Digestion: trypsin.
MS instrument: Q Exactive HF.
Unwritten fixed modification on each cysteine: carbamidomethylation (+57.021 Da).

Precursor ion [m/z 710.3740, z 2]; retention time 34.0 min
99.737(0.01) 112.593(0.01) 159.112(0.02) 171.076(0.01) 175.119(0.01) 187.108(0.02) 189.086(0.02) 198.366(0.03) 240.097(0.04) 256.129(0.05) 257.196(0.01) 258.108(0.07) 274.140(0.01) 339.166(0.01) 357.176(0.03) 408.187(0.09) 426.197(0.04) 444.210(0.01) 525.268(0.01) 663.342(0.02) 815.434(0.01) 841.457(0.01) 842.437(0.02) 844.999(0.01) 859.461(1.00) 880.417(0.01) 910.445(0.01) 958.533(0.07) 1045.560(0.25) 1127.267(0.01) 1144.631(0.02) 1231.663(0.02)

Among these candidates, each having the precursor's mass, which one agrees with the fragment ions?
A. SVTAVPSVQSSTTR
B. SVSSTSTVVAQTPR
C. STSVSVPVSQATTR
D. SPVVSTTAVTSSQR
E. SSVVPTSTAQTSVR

It's C: STSVSVPVSQATTR.

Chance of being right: 0.99
Fragment assignments: 175.119 [y1], 663.342 [y6], 859.461 [y8], 958.533 [y9], 1045.560 [y10], 1144.631 [y11], 1231.663 [y12], 189.086 [b2], 841.457 [y8-18], 842.437 [y8-17], 171.076 [b2-18], 258.108 [b3-18], 357.176 [b4-18], 444.210 [b5-18], 159.112 [internal SV-28], 187.108 [internal SV], 256.129 [internal SVS-18], 274.140 [internal SVS]